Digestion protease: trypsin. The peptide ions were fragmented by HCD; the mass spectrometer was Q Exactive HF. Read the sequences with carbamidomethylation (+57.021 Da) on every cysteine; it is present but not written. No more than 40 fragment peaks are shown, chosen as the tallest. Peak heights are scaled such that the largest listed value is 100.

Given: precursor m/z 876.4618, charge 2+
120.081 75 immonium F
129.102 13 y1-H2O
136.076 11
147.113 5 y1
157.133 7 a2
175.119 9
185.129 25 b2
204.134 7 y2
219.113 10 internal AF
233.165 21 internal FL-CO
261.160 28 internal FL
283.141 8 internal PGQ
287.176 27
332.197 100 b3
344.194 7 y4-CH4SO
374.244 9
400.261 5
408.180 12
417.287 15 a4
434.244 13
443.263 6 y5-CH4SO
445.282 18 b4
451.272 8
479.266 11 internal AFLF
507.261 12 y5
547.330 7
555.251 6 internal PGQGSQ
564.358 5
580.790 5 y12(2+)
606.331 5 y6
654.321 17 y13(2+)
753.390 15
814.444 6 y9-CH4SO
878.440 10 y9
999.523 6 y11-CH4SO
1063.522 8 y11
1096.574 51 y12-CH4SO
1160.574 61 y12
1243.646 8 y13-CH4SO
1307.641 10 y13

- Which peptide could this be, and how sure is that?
  LAFLFPGQGSQVVGM(+15.99)GK
Certainty: 0.99

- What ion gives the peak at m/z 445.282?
  The ion at m/z 445.282 is b4, corresponding to the first 4 residues (LAFL), charge 1+.